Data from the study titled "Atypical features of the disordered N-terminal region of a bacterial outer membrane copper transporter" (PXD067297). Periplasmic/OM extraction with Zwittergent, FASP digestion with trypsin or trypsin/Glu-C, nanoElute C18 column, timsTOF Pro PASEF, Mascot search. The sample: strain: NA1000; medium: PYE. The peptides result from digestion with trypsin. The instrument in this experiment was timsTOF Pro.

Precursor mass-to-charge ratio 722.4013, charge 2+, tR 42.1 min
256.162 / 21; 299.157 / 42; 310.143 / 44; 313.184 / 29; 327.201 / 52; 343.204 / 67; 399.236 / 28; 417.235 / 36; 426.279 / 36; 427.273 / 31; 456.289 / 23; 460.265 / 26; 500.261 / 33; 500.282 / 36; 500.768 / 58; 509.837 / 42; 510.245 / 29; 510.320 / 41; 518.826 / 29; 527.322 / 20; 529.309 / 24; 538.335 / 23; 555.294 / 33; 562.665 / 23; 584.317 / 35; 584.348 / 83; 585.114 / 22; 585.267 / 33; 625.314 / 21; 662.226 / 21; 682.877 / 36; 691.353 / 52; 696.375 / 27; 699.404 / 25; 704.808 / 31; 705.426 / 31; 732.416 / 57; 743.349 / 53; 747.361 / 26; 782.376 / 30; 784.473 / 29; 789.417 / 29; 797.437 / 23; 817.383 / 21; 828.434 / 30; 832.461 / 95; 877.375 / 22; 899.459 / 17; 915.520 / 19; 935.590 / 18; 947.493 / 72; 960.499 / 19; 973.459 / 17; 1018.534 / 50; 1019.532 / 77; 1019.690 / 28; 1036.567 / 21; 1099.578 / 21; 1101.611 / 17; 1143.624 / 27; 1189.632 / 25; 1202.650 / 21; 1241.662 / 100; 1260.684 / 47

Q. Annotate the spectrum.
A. 256.162 [b3], 313.184 [internal AAVA], 327.201 [b4], 343.204 [y3], 426.279 [b5], 456.289 [y4], 500.768 [y10-H2O++], 527.322 [y5], 584.348 [y6], 832.461 [y8], 899.459 [b10-H2O], 947.493 [y9], 1018.534 [y10], 1099.578 [y11-H2O], 1101.611 [b12], 1241.662 [y13-H2O]

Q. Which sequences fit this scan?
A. AIAAVADTFGALPAR (confidence 0.99)

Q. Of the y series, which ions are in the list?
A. y3, y4, y5, y6, y8, y9 and y10.

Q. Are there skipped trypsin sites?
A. No missed cleavages.

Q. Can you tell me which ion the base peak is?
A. At m/z 1241.662: y13-H2O, corresponding to the last 13 residues (AAVADTFGALPAR), charge 1+ after loss of water.